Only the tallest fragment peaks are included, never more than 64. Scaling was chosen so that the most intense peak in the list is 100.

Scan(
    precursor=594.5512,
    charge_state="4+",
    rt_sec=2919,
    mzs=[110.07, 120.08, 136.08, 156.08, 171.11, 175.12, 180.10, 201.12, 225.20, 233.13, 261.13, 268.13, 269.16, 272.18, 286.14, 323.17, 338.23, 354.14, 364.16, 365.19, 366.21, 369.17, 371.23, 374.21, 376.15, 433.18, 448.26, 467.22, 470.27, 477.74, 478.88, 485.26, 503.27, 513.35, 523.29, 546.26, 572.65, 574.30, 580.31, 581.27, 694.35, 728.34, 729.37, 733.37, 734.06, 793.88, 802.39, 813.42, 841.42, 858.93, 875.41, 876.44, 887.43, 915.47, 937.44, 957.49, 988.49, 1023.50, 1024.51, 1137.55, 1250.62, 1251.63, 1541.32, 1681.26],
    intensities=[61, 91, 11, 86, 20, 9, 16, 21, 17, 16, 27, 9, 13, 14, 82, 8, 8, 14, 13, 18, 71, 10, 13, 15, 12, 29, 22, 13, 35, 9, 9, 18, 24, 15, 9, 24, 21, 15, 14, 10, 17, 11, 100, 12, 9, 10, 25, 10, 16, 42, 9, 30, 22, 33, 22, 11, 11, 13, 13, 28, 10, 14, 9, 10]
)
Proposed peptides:
  IGDLM(+15.99)IITDHINFFPEHPLH (prob. 99%)
Modified residues: oxidation on M5
Molecular formula: C110H163N27O30S
Theoretical neutral mass: 2374.1780 Da
Precursor error: -1.0 ppm
Share of listed intensity explained: 70%
Bonds covered: 15 of 19
Precursor neutral mass: 2374.176 Da
Termini: one end was not made by the enzyme
Labelled peaks:
mz,ion
156.08,y1
269.16,y2
366.21,y3
503.27,y4
729.37,y6
365.19,y6²⁺
876.44,y7
1023.50,y8
1137.55,y9
1250.62,y10
694.35,y11²⁺
802.39,y13²⁺
858.93,y14²⁺
915.47,y15²⁺
171.11,b2
286.14,b3
546.26,b5
485.26,y4-H2O
268.13,b3-H2O
233.13,internal LM(+15.99)-CO
261.13,internal LM(+15.99)
354.14,internal TDH
364.16,internal PEH
374.21,internal LM(+15.99)I
376.15,internal DLM(+15.99)
433.18,internal GDLM(+15.99)
467.22,internal ITDH
574.30,internal PEHPL
110.07,imm H
120.08,imm F
1024.51,y8+i
1251.63,y10+i

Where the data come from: Sample from Prevotella intermedia ATCC 25611 = DSM 20706. Sample details: strain: ATCC 25611; medium: brain-heart infusion and tryptic soy broth with hemin, vitamin K and cysteine; time: 24 h growth. The digesting enzyme was trypsin. The instrument in this experiment was Orbitrap Fusion Lumos.